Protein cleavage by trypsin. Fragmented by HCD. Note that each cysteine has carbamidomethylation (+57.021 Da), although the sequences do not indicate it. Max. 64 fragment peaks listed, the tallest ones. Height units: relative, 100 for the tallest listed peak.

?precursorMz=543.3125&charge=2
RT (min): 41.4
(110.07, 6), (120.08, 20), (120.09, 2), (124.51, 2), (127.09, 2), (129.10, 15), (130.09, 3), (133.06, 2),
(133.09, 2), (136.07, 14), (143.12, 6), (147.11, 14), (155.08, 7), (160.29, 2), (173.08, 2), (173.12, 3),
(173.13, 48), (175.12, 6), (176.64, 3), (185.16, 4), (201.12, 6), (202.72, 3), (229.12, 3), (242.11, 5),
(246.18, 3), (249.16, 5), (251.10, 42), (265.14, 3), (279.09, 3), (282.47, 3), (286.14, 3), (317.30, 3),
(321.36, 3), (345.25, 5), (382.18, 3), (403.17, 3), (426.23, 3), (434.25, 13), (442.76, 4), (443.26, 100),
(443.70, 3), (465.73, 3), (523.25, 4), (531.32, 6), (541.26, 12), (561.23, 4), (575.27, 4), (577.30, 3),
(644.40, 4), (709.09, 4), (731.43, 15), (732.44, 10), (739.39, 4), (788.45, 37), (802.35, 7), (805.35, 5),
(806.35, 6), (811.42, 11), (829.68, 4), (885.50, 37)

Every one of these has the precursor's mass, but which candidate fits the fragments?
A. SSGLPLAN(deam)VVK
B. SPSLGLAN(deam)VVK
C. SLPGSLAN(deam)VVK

The peptide is SLPGSLAN(deam)VVK (C).

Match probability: 0.99
Peak labels:
| m/z | ion |
|---|---|
| 127.09 | PG-CO internal |
| 129.10 | y1-H2O |
| 130.09 | y1-NH3 |
| 147.11 | y1 |
| 155.08 | PG internal |
| 173.13 | a2 |
| 201.12 | b2 |
| 242.11 | PGS internal |
| 246.18 | y2 |
| 286.14 | AN(deam)V internal |
| 345.25 | y3 |
| 434.25 | y9-H2O++ |
| 443.26 | y9++ |
| 531.32 | y5 |
| 541.26 | PGSLAN(deam) internal |
| 644.40 | y6 |
| 731.43 | y7 |
| 788.45 | y8 |
| 885.50 | y9 |